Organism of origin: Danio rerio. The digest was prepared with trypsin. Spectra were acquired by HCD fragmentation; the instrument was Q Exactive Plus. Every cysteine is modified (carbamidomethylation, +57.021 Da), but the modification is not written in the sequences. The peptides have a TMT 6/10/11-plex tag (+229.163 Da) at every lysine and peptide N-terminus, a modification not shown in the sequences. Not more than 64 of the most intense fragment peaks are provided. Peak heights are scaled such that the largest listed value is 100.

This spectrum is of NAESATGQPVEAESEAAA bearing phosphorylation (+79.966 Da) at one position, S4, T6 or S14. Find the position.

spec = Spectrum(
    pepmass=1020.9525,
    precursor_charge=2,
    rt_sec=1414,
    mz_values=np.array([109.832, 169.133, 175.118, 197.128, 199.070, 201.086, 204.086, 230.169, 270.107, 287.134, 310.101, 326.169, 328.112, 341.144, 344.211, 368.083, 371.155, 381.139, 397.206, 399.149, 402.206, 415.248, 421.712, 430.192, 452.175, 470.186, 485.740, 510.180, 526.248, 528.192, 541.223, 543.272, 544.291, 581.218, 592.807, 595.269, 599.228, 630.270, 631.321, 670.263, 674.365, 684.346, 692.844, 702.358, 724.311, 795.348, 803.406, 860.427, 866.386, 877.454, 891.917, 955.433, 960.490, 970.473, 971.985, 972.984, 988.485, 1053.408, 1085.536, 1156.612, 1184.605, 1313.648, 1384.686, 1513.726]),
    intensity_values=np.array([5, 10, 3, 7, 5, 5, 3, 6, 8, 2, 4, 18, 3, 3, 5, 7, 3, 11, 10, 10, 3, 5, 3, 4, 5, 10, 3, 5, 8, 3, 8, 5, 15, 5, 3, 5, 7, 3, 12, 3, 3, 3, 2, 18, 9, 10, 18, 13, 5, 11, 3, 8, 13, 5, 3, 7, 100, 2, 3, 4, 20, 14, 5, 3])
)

Judged by b6 at 803.406, b8 at 988.485 and b10 at 1184.605, the fit is to S14 and not to T6. What is seen for b5 at 702.358, b8 at 988.485 and b10 at 1184.605 fits S14 and does not fit S4. The answer is S14, corresponding to NAESATGQPVEAES[Phospho]EAAA.

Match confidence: very strong, 99%
Peaks accounted for: {"internal PV-CO": 169.133, "internal PV": 197.128, "internal AE": 201.086, "whole tag": 230.169, "internal TGQ": 287.134, "internal PVE": 326.169, "b1": 344.211, "internal AES[Phospho]": 368.083, "internal PVEA": 397.206, "b2": 415.248, "y5-H3PO4": 430.192, "internal PVEAE": 526.248, "b3": 544.291, "y7-H3PO4": 630.270, "b4": 631.321, "a5": 674.365, "b5-H2O": 684.346, "b5": 702.358, "b6": 803.406, "b7": 860.427, "y10-H3PO4": 955.433, "a8": 960.490, "b8-H2O": 970.473, "b8": 988.485, "y10": 1053.408, "b9": 1085.536, "a10": 1156.612, "b10": 1184.605, "b11": 1313.648, "b12": 1384.686, "b13": 1513.726}